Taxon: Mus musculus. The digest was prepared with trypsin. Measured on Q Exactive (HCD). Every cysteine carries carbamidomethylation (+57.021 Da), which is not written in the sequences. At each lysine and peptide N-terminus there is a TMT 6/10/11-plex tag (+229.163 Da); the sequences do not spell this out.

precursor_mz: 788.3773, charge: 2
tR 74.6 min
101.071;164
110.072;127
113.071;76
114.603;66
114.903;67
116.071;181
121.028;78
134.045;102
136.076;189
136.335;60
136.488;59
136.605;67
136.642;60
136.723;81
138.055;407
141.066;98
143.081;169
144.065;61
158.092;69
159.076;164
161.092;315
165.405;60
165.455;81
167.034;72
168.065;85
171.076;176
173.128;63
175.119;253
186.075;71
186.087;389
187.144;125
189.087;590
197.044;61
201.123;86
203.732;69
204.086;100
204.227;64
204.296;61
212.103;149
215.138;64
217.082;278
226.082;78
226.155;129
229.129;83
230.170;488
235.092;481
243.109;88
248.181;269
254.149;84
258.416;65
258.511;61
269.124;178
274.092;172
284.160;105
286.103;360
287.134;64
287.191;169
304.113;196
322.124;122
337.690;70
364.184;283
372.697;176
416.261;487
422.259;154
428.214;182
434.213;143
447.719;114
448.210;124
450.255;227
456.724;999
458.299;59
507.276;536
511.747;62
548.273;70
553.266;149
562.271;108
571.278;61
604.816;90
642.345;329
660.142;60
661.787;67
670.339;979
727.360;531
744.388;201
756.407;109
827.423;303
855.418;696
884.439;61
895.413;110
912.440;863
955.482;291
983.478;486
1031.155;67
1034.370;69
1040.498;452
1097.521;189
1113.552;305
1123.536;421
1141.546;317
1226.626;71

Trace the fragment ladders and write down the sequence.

Since the precursor at m/z 788.3773 has charge 2+, its neutral mass is 1574.740 Da.

The y-ion series, read from the C-terminus, with a start of 19.018 (water plus a proton):
y1 134.045: +115.027 = D
y2 235.092: +101.047 = T
y3 322.124: +87.032 = S
From the last y ion up to MH+: 1253.62 = a gap, left open

Stepping through the b ions from the N-terminus, beginning from a proton (1.007):
b1 287.191: +286.184 = G with the terminal +229.16
b2 450.255: +163.064 = Y
b3 507.276: +57.021 = G
b4 670.339: +163.063 = Y
b5 727.360: +57.021 = G
b6 855.418: +128.058 = Q
b7 912.440: +57.022 = G
b8 983.478: +71.038 = A
b9 1040.498: +57.020 = G
b10 1141.546: +101.048 = T

The complement of y 322.124 lies 113.08 from b 1141.546: L/I

So the match is GYGYGQGAGTLSTD, and its mass works out to 1574.742 Da. The ladders do not distinguish L from I.

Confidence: 99%
Ion assignments: {"immonium Q": 101.071, "y1": 134.045, "immonium Y": 136.076, "internal GAG": 186.087, "y2-H2O": 217.082, "cleaved tag": 230.170, "y2": 235.092, "internal GQG": 243.109, "internal GAGT": 287.134, "b1": 287.191, "y3-H2O": 304.113, "y3": 322.124, "a2": 422.259, "b2": 450.255, "b3": 507.276, "a4": 642.345, "b4": 670.339, "b5": 727.360, "a6": 827.423, "b6": 855.418, "a7": 884.439, "b7-NH3": 895.413, "b7": 912.440, "a8": 955.482, "b8": 983.478, "b9": 1040.498, "a10": 1113.552, "b10-H2O": 1123.536, "b10": 1141.546}